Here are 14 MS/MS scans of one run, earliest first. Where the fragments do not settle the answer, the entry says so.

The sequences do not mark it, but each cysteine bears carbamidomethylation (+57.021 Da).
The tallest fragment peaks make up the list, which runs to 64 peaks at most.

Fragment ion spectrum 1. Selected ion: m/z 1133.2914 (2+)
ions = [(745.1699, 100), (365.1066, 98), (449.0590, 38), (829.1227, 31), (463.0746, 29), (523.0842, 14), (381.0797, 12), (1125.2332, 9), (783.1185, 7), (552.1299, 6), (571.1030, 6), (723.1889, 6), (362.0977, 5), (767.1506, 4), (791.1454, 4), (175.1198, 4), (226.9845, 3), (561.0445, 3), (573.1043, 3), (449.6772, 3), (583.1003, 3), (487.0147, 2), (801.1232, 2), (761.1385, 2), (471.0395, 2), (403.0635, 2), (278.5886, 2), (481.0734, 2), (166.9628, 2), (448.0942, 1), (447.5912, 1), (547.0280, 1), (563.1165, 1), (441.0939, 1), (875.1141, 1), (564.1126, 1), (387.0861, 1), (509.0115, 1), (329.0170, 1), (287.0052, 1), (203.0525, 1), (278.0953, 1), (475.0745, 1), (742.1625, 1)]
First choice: unidentified

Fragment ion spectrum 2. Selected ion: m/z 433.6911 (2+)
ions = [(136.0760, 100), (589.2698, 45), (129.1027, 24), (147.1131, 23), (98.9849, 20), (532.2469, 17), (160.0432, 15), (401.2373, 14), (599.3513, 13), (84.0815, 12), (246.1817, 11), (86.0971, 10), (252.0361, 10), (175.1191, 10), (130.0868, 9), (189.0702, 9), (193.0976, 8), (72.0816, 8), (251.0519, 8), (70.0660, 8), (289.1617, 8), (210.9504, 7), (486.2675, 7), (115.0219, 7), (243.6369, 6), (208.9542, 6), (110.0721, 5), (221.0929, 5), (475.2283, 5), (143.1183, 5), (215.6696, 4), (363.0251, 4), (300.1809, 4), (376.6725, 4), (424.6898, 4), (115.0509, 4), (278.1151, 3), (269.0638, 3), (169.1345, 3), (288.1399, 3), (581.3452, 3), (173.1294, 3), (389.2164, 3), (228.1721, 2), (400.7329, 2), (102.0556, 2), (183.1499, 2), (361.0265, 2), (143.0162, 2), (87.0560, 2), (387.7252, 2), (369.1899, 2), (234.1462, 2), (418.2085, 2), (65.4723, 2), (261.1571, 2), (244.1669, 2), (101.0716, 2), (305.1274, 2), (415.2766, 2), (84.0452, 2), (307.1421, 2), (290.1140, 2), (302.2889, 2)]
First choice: GGYGGGENR (95%)
PTMs: none | Theoretical neutral mass: 865.3678 Da | Stretches of unproven order: none
Ions assigned: 84.0452 = E-H2O immonium, 87.0560 = a2, 102.0556 = E immonium, 115.0509 = b2, 136.0760 = Y immonium, 175.1191 = y1, 278.1151 = b3, 289.1617 = y2, 376.6725 = y7²⁺, 418.2085 = y3, 424.6898 = precursor-H2O²⁺, 475.2283 = y4, 532.2469 = y5, 589.2698 = y6

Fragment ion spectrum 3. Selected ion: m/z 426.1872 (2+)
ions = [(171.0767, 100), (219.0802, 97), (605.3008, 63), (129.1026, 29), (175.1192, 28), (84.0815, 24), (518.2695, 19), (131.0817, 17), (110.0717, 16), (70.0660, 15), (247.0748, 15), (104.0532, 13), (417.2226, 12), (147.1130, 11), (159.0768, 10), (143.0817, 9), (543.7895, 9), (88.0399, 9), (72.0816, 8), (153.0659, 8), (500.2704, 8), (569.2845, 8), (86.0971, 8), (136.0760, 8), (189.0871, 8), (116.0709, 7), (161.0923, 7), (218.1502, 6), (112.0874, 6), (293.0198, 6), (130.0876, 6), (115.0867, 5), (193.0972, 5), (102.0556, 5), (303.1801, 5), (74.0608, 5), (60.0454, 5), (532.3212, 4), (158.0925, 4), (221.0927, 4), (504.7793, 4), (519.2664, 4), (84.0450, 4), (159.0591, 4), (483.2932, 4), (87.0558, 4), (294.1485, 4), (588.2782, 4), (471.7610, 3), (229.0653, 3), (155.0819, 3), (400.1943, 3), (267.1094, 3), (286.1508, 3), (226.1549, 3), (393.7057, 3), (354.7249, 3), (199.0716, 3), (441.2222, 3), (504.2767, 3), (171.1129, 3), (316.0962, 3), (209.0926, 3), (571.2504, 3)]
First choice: DMSTNQR (95%)
PTMs: none | Theoretical neutral mass: 850.3603 Da | Stretches of unproven order: D1-M2
Ions assigned: 60.0454 = S immonium, 74.0608 = T immonium, 84.0450 = Q-NH3 immonium, 87.0558 = N immonium, 88.0399 = a1, 104.0532 = M immonium, 112.0874 = R-NH3 immonium, 158.0925 = y1-NH3, 175.1192 = y1, 219.0802 = a2, 229.0653 = b2-H2O, 247.0748 = b2, 286.1508 = y2-NH3, 294.1485 = y5-H2O²⁺, 303.1801 = y2, 316.0962 = b3-H2O, 400.1943 = y3-NH3, 417.2226 = y3, 518.2695 = y4, 588.2782 = y5-NH3, 605.3008 = y5

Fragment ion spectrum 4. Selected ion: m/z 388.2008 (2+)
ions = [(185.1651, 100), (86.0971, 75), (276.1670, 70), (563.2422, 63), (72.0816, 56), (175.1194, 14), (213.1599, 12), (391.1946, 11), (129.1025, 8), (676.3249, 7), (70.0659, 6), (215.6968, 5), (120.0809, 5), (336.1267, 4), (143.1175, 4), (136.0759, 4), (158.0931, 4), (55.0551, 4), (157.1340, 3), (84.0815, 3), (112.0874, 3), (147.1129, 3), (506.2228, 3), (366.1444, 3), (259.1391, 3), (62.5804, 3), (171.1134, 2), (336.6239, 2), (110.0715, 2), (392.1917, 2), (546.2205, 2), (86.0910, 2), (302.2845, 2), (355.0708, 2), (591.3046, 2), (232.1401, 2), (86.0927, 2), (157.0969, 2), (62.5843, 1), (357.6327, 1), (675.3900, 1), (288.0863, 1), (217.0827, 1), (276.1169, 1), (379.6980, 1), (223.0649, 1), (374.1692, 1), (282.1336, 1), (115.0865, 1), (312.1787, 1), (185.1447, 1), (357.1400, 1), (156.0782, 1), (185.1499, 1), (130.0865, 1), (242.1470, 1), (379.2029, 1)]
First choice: VIGDDTR (95%)
PTMs: none | Theoretical neutral mass: 774.3872 Da | Stretches of unproven order: none
Ions assigned: 72.0816 = V immonium, 86.0971 = L/I immonium, 112.0874 = R-NH3 immonium, 143.1175 = int(IG-CO), 158.0931 = y1-NH3, 171.1134 = int(IG), 175.1194 = y1, 185.1651 = a2, 213.1599 = b2, 217.0827 = int(DT), 259.1391 = y2-NH3, 276.1670 = y2, 374.1692 = y3-NH3, 391.1946 = y3, 506.2228 = y4, 546.2205 = y5-NH3, 563.2422 = y5, 676.3249 = y6

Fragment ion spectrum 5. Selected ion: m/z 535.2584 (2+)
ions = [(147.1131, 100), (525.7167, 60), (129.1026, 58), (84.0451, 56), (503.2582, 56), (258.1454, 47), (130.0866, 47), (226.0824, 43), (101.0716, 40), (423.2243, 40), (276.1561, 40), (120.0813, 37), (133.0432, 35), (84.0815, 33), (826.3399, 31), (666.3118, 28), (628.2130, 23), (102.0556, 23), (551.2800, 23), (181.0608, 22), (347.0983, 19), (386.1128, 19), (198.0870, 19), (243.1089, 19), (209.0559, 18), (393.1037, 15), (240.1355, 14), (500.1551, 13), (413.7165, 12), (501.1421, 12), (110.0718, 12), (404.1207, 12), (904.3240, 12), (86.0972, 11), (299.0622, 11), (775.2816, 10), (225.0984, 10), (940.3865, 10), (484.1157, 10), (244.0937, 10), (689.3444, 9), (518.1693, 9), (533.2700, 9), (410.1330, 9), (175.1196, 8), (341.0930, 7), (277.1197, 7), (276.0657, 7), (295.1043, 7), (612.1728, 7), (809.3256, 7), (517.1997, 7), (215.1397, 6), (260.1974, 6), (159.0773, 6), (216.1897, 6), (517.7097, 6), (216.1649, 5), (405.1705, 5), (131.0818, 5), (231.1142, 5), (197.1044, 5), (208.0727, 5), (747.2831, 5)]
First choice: not identified
Seems to contain ions of: QNCDQFEK (2+), giving 147.1131 = y1, 243.1089 = b2, 276.1561 = y2, 423.2243 = y3, 518.1693 = b4, 551.2800 = y4, 666.3118 = y5, 826.3399 = y6, 940.3865 = y7

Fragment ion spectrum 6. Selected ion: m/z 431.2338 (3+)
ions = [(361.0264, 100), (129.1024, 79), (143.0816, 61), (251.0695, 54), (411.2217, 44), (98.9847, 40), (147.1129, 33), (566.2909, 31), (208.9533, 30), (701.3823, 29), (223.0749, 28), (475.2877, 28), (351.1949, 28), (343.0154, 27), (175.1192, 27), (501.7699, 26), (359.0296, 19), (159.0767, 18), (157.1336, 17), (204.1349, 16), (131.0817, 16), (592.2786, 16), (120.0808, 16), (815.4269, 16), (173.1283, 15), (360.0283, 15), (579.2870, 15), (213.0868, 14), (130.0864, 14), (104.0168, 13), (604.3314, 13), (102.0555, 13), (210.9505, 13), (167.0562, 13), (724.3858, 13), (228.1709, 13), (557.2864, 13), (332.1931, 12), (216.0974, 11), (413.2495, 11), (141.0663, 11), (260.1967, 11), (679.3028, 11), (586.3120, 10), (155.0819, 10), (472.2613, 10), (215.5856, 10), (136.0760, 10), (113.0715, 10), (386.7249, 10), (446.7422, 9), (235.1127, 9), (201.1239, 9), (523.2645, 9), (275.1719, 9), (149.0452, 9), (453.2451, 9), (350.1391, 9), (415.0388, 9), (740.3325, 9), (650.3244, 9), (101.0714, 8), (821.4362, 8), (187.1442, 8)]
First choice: QASLAPGQQHVR (55%); else none of these (45%)
Ions assigned: 101.0714 = a1, 175.1192 = y1, 411.2217 = y7²⁺, 446.7422 = y8²⁺, 453.2451 = b5-H2O, 724.3858 = y6, 821.4362 = y7

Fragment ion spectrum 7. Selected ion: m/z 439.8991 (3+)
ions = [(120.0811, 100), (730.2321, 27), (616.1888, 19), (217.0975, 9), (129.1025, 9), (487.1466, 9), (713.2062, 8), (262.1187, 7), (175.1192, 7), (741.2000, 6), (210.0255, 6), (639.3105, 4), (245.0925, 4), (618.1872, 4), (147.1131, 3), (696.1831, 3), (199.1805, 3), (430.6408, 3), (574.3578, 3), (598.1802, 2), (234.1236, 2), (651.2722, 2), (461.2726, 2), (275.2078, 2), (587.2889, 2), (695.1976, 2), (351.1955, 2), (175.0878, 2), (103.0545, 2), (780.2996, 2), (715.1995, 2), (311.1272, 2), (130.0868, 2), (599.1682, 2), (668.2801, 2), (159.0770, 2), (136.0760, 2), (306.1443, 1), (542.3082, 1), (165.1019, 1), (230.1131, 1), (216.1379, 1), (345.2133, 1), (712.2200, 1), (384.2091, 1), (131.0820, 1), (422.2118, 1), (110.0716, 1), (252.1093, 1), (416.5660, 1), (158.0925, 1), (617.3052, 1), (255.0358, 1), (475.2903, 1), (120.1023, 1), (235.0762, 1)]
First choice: unassigned

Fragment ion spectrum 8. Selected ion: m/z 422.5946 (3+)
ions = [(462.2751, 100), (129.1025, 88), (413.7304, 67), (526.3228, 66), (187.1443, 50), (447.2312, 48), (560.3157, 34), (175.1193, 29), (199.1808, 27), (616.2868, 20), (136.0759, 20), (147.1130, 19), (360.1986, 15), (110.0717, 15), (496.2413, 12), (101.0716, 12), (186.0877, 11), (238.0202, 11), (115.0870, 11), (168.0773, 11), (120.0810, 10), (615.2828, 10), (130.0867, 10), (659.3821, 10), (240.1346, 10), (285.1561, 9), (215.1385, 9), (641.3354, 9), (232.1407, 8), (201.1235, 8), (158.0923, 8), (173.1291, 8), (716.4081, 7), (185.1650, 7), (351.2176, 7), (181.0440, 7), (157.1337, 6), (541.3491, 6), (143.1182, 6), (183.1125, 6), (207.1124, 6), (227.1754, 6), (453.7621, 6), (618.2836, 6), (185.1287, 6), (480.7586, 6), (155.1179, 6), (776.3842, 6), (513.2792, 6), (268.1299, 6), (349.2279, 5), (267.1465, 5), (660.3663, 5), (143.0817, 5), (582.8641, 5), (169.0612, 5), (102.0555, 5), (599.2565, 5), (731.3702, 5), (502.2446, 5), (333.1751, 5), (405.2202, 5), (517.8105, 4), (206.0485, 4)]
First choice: TLKPERPVVAR (95%)
PTMs: none | Theoretical neutral mass: 1264.7616 Da | Stretches of unproven order: P4-E5, P7-A10
Ions assigned: 102.0555 = E immonium, 158.0923 = y1-NH3, 175.1193 = y1, 187.1443 = a2, 215.1385 = b2, 349.2279 = y6²⁺, 351.2176 = y9³⁺, 453.7621 = y8-NH3²⁺, 462.2751 = y8²⁺, 517.8105 = y9-NH3²⁺, 526.3228 = y9²⁺, 541.3491 = y5, 582.8641 = y10²⁺
Apparently also in the isolation window: QGVLSANR (2+), giving 186.0877 = b2, 285.1561 = b3, 360.1986 = y3, 447.2312 = y4, 560.3157 = y5, 659.3821 = y6, 716.4081 = y7

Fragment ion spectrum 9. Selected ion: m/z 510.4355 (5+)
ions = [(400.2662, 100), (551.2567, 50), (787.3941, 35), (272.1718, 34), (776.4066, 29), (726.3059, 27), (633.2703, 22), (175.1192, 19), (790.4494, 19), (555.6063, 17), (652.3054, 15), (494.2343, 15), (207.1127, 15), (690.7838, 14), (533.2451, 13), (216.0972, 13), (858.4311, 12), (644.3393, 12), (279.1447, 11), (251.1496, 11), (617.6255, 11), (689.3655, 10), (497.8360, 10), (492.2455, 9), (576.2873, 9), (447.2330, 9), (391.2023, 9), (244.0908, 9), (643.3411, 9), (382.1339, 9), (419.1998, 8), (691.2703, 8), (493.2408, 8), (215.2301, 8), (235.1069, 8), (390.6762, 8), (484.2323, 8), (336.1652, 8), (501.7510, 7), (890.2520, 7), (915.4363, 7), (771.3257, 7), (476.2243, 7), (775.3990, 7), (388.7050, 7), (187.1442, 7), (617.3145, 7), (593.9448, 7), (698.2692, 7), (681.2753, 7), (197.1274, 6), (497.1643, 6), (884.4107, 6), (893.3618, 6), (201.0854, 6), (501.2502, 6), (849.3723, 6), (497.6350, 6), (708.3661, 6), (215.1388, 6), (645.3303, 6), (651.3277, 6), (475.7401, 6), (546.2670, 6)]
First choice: unassigned

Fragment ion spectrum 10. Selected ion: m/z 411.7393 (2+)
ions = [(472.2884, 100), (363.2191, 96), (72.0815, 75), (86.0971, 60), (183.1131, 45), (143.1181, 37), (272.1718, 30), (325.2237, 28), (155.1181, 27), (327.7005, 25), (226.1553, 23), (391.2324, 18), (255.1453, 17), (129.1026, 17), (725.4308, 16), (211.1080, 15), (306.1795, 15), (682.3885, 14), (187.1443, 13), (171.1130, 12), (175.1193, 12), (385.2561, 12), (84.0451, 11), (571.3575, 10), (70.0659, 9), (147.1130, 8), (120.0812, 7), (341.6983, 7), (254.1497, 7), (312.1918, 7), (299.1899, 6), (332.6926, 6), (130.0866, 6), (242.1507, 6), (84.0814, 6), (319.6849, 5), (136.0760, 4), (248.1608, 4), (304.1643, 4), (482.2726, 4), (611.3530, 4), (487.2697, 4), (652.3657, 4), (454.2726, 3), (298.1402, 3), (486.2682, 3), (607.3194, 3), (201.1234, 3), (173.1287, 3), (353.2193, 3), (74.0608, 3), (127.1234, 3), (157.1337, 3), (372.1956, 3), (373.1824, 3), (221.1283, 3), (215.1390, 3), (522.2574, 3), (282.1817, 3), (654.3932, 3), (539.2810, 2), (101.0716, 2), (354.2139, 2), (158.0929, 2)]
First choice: GLLQYTK (50%); else none of these (50%)
Ions assigned: 74.0608 = T immonium, 84.0451 = Q-NH3 immonium, 84.0814 = K-NH3 immonium, 86.0971 = L/I immonium, 101.0716 = Q immonium, 129.1026 = y1-H2O, 130.0866 = y1-NH3, 136.0760 = Y immonium, 143.1181 = a2, 147.1130 = y1, 171.1130 = b2, 248.1608 = y2, 522.2574 = y4-NH3, 539.2810 = y4, 652.3657 = y5

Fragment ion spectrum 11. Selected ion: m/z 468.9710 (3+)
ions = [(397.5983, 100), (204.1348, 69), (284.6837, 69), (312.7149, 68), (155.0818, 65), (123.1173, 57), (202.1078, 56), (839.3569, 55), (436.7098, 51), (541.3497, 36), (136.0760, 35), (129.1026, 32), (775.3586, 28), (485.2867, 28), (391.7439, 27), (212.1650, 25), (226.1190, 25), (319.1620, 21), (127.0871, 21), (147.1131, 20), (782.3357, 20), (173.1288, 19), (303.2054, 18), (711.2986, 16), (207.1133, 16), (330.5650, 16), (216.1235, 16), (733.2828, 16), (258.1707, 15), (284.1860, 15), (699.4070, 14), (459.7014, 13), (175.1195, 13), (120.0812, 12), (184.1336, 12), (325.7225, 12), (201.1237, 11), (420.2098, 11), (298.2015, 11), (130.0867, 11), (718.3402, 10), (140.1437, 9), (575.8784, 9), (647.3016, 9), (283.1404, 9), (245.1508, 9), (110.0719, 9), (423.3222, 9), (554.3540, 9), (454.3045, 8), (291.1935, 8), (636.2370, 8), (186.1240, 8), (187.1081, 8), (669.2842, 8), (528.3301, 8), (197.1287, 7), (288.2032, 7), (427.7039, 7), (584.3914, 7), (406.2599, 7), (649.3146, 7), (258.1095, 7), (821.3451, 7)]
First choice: unidentified

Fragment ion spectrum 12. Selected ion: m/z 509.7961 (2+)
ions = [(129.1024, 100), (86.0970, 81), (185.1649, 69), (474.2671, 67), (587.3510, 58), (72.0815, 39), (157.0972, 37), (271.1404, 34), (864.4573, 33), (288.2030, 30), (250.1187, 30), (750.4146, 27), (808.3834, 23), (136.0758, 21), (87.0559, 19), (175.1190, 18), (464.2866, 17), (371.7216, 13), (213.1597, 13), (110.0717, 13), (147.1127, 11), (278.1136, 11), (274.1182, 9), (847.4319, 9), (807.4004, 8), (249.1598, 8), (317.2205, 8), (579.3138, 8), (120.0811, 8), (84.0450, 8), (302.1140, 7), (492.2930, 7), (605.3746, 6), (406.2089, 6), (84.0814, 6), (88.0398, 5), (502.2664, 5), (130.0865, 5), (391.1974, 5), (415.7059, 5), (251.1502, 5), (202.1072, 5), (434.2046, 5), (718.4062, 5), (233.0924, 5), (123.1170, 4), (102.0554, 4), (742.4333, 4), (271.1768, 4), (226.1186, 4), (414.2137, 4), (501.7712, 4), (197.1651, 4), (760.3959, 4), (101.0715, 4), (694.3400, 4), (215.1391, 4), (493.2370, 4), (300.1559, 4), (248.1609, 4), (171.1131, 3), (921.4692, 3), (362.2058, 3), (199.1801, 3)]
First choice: YLHLVFAR (50%); else none of these (50%)
Ions assigned: 72.0815 = V immonium, 86.0970 = L/I immonium, 110.0717 = H immonium, 120.0811 = F immonium, 136.0758 = Y immonium, 175.1190 = y1, 249.1598 = a2, 371.7216 = y6²⁺, 414.2137 = b3, 492.2930 = y4, 605.3746 = y5, 742.4333 = y6

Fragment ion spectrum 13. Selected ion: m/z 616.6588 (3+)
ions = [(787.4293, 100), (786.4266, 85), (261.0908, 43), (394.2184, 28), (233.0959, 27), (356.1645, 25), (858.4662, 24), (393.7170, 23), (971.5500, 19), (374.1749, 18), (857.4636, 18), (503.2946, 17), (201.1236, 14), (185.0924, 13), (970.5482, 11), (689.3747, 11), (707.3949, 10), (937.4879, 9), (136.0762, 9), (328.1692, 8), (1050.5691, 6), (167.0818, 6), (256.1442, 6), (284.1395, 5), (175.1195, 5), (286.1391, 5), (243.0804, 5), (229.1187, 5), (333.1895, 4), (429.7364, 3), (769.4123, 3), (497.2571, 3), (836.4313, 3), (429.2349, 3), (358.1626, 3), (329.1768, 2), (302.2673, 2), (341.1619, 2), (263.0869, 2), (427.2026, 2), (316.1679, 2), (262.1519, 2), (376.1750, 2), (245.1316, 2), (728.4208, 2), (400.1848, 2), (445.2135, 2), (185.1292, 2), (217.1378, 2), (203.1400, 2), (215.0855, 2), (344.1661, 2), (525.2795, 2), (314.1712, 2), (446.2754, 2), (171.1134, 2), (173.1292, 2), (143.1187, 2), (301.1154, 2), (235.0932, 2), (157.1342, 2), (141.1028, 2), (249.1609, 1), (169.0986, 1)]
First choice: no confident match
Seems to contain ions of: EMLAPWGLASR (2+), giving 175.1195 = y1, 261.0908 = b2, 262.1519 = y2, 333.1895 = y3, 374.1749 = b3, 445.2135 = b4, 446.2754 = y4, 503.2946 = y5, 689.3747 = y6, 786.4266 = y7, 857.4636 = y8, 970.5482 = y9

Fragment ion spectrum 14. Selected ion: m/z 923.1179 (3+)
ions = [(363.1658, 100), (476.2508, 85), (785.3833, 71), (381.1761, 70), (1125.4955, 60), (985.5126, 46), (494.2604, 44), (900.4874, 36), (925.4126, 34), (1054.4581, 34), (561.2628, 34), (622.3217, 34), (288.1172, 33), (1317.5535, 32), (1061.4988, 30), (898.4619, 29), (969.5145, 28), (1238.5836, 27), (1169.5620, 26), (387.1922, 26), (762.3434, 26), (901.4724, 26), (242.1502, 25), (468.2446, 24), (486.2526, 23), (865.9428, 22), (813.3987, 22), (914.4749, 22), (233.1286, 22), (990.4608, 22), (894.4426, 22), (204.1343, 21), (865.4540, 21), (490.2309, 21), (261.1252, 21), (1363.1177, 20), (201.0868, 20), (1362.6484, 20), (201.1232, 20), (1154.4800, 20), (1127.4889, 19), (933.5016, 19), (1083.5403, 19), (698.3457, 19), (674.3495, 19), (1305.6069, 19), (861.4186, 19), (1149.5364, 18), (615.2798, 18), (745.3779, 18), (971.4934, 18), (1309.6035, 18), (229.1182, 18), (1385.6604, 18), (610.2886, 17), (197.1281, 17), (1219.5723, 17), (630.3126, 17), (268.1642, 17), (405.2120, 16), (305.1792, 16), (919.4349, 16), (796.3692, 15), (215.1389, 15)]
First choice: none found

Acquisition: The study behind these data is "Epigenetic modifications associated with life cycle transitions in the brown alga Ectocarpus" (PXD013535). The biological source of the sample is Ectocarpus siliculosus. Peptides were produced with trypsin as the protease. Mass spectrometer Q Exactive HF-X, fragmentation HCD.